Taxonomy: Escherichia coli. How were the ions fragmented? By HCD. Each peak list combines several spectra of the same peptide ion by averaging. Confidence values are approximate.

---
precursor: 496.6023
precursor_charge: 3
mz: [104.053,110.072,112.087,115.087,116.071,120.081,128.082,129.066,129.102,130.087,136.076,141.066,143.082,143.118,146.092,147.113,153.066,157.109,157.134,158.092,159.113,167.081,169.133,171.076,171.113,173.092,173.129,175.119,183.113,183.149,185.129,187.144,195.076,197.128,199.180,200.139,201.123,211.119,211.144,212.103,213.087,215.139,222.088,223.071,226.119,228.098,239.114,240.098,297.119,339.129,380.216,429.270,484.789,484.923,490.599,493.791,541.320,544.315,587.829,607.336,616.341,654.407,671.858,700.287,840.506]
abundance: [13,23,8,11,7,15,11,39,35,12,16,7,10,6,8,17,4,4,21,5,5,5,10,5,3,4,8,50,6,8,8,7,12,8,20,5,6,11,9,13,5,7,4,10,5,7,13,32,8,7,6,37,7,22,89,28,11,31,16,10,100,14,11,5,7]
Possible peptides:
1) QQGSTESVLNLRR | 99%
PTMs: none
Calculated mass: 1486.7852 Da
Cleavages seen: 6 of 12
Fragment ions: 112.087 [immonium R-NH3] | 157.109 [y1-H2O] | 158.092 [y1-NH3] | 175.119 [y1] | 239.114 [b2-H2O] | 240.098 [b2-NH3] | 297.119 [b3-NH3] | 429.270 [y7^2+] | 484.789 [y8-H2O^2+] | 490.599 [prec-H2O^3+] | 493.791 [y8^2+] | 541.320 [y4-NH3] | 544.315 [y9^2+] | 587.829 [y10^2+] | 607.336 [y11-H2O^2+] | 616.341 [y11^2+] | 654.407 [y5-NH3] | 671.858 [y12-NH3^2+] | 700.287 [b7-H2O] | 840.506 [y7-NH3]